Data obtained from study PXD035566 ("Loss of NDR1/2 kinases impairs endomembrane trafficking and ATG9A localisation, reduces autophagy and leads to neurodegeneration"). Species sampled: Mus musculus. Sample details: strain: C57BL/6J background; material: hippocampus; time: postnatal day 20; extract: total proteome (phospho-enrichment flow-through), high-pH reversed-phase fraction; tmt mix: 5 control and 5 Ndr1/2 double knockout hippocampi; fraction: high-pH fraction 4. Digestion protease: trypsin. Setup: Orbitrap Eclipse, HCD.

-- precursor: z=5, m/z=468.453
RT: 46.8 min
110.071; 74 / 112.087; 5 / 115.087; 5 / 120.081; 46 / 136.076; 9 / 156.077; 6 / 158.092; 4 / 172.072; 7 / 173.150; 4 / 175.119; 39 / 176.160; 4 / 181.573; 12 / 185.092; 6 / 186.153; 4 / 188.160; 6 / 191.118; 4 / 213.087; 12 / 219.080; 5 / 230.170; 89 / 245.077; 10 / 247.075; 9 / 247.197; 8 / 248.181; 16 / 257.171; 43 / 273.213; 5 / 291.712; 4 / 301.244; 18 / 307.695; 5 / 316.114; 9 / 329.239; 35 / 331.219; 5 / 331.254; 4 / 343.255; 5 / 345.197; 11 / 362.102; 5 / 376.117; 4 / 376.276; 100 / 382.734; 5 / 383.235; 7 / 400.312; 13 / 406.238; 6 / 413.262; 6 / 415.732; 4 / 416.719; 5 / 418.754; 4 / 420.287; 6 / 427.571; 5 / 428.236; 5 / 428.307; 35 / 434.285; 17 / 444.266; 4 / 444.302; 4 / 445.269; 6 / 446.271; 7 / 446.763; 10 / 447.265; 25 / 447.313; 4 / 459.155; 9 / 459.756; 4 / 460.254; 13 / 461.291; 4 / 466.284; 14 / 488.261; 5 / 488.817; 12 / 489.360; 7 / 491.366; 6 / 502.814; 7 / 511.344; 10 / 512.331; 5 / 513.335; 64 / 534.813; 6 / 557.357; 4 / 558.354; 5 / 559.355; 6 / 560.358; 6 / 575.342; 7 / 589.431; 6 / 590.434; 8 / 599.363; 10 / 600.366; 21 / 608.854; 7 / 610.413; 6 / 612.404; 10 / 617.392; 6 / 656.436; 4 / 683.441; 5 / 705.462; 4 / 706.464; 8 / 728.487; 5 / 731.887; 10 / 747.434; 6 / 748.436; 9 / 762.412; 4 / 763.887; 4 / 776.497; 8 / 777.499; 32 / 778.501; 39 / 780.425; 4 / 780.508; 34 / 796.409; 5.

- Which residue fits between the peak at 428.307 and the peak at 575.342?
  They sit 147.035 apart, and that matches methionine (M) with oxidation (residue mass 147.035).

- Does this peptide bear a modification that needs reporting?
  Yes - a TMT 6/10/11-plex tag on the N-terminus, oxidation on M3 and a TMT 6/10/11-plex tag on K16.

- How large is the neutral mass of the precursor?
  Applying (m/z − 1.00728) × 5 yields 2337.229 Da.

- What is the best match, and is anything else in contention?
  1) [TMT6plex]-VVM[Oxidation]VTRHPDMDEAVHK[TMT6plex] [98%]

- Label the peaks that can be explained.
  imm(H) = 110.071, imm(R-NH3) = 112.087, cleaved tag = 230.170, y2++ = 257.171, a1 = 301.244, internal DEA = 316.114, b1 = 329.239, internal DMD = 362.102, internal MDE = 376.117, y1 = 376.276, a2 = 400.312, b9+++ = 427.571, b2 = 428.307, internal PDMD = 459.155, b6++ = 466.284, b3-CH4SO = 511.344, y2 = 513.335, b7++ = 534.813, b3 = 575.342, b4-CH4SO = 610.413, y3 = 612.404, y4 = 683.441, b11++ = 763.887